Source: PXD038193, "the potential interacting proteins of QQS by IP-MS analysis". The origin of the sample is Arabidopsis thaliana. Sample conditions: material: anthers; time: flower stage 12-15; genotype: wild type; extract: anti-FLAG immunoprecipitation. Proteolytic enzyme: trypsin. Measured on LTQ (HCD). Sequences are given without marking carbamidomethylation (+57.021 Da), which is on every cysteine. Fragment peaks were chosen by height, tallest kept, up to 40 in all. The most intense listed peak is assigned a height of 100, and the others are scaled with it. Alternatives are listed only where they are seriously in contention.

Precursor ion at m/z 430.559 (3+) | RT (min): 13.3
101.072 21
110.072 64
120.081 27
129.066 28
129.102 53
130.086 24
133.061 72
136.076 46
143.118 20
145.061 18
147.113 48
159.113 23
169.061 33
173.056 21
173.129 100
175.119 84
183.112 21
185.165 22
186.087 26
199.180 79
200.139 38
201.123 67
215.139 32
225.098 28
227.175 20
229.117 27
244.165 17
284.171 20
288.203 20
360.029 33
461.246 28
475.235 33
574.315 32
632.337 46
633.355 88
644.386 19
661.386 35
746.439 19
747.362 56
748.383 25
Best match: GQNIEVHLDHK (weak)
Observed mass: 1288.655 Da
Annotation:
101.072 21 Imm-Q
110.072 64 Imm-H
120.081 27 unassigned
129.066 28 unassigned
129.102 53 y1-H2O
130.086 24 y1-NH3
133.061 72 unassigned
136.076 46 unassigned
143.118 20 unassigned
145.061 18 unassigned
147.113 48 y1
159.113 23 unassigned
169.061 33 b2-NH3
173.056 21 unassigned
173.129 100 unassigned
175.119 84 unassigned
183.112 21 unassigned
185.165 22 unassigned
186.087 26 b2
199.180 79 unassigned
200.139 38 unassigned
201.123 67 unassigned
215.139 32 unassigned
225.098 28 unassigned
227.175 20 unassigned
229.117 27 unassigned
244.165 17 unassigned
284.171 20 y2
288.203 20 unassigned
360.029 33 unassigned
461.246 28 unassigned
475.235 33 unassigned
574.315 32 unassigned
632.337 46 unassigned
633.355 88 unassigned
644.386 19 unassigned
661.386 35 unassigned
746.439 19 unassigned
747.362 56 unassigned
748.383 25 unassigned